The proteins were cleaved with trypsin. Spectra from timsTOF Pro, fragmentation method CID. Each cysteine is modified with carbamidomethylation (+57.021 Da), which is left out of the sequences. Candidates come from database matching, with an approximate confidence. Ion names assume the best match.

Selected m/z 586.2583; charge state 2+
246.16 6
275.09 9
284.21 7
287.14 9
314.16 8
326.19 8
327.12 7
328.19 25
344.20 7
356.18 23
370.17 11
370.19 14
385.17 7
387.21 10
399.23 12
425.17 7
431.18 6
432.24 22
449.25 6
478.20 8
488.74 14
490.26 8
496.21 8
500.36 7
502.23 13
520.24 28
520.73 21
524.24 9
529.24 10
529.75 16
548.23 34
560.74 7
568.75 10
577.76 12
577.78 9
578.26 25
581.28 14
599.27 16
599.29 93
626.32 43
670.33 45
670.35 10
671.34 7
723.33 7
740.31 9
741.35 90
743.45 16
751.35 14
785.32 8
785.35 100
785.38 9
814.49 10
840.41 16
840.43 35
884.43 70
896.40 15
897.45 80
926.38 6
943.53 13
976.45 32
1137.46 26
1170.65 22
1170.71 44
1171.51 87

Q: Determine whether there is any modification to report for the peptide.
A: Negative.

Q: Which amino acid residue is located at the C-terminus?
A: Arginine (R)

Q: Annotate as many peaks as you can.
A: y2 at 246.16, b2 at 275.09, b4 at 431.18, y3 at 432.24, y9-H2O(2+) at 520.24, y9-NH3(2+) at 520.73, y9(2+) at 529.24, precursor-NH3(2+) at 577.76, y5 at 626.32, y6 at 741.35, y7 at 840.43, y8 at 897.45, b8 at 926.38

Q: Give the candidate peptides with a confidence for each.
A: NCGVDGHWAR
Posterior probability: 99%

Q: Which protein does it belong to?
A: Serine/arginine-rich splicing factor RS2Z32 (RS2Z32, Q9FYB7), residues 103 to 112 (not unique: other genes encoding it, 5).

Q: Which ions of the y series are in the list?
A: y2, y3, y5, y6, y7, y8 and y9.